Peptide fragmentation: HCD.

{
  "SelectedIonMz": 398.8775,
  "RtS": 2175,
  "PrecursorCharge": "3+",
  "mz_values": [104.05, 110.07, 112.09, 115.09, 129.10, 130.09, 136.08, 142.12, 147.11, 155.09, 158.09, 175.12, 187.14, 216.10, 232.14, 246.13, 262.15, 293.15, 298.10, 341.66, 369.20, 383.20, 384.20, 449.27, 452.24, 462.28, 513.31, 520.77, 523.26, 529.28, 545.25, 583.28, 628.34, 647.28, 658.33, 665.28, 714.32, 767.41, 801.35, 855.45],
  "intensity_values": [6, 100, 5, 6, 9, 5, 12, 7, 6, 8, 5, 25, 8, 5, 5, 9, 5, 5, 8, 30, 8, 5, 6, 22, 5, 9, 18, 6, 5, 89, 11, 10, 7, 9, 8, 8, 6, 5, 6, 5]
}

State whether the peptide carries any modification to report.
Yes, the peptide has carbamidomethylation on C2.

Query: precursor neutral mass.
1193.611 Da, obtained as 3 × (m/z − 1.00728).

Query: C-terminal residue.
Arginine, written R.

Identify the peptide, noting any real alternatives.
HC(cam)LRDIPQR (prob. 99%)

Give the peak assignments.
110.07 immonium H | 112.09 immonium R-NH3 | 158.09 y1-NH3 | 175.12 y1 | 262.15 y6^3 | 298.10 b2 | 341.66 b5^2 | 383.20 y3-NH3 | 449.27 y7^2 | 513.31 y4 | 520.77 y8-NH3^2 | 529.28 y8^2 | 545.25 int. C(cam)LRD | 628.34 y5 | 665.28 b5-NH3